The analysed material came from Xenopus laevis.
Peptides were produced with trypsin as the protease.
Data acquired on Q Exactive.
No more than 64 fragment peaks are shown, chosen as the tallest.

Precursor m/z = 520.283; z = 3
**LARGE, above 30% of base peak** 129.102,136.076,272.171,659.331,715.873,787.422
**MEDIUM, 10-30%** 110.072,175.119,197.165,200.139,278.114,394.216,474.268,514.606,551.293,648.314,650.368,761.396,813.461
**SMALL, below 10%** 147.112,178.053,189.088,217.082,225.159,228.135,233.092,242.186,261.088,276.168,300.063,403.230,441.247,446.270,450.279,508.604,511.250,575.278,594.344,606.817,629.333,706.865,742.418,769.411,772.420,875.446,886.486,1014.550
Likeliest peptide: KLSESQVHEAFKR (confidence 99%)
Modifications: none
Chemical formula: C68H111N21O21
Explained intensity: 51%
Bond coverage: 9 of 12
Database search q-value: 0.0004
Protein: Serine protease inhibitor A6 (serpina6, Q00387)
Observed mass: 1557.827 Da
Order taken from the database: S3-E4, E9-A10, F11-K12
Interpreted peaks:
175.119  y1
450.279  y3
650.368  y5
787.422  y6
394.216  y6++
886.486  y7
1014.550  y8
551.293  y9++
659.331  y11++
715.873  y12++
242.186  b2
772.420  b7
769.411  y6-H2O
706.865  y12-H2O++
225.159  b2-NH3
511.250  b9-NH3++
514.606  parent-NH3+++
189.088  int SE-CO
200.139  int QV-CO
217.082  int SE
228.135  int QV
110.072  immonium H